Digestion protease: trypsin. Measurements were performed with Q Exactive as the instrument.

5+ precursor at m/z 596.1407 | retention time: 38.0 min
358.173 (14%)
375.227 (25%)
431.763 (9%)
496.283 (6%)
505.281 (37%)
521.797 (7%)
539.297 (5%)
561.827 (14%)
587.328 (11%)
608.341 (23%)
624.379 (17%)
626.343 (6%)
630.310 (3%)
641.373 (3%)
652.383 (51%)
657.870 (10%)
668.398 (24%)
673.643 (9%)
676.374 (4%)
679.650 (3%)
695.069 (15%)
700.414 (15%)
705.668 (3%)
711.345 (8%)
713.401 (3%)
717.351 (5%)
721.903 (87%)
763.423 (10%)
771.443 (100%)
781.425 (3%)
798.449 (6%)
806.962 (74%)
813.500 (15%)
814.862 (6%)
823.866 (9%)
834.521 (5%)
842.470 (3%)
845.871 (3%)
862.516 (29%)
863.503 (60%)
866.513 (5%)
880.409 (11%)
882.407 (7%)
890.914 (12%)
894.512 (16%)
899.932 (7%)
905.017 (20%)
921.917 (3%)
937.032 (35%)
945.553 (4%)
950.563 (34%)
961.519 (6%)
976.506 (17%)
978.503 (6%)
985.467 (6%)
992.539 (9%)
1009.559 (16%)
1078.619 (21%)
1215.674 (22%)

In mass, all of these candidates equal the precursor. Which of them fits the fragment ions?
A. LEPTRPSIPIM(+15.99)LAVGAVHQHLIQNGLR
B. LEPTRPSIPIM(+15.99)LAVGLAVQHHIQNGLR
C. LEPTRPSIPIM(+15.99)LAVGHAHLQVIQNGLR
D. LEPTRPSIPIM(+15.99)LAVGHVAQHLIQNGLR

A = LEPTRPSIPIM(+15.99)LAVGAVHQHLIQNGLR.

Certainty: 0.99
Identified fragments:
496.283  b9++
539.297  int. PTRPS
587.328  y5+
608.341  y10++
626.343  b11++
641.373  int. PIM(+15.99)LAV
652.383  int. PTRPSI
657.870  y11++
676.374  b19+++
695.069  y19+++
700.414  y6+
713.401  y13-NH3++
721.903  y13++
763.423  b7-H2O+
771.443  y14++
781.425  b7+
798.449  y15-NH3++
806.962  y15++
813.500  y7+
863.503  y16++
866.513  a8+
894.512  b8+
905.017  y17-CH4SO++
937.032  y17++
950.563  y8+
1078.619  y9+
1215.674  y10+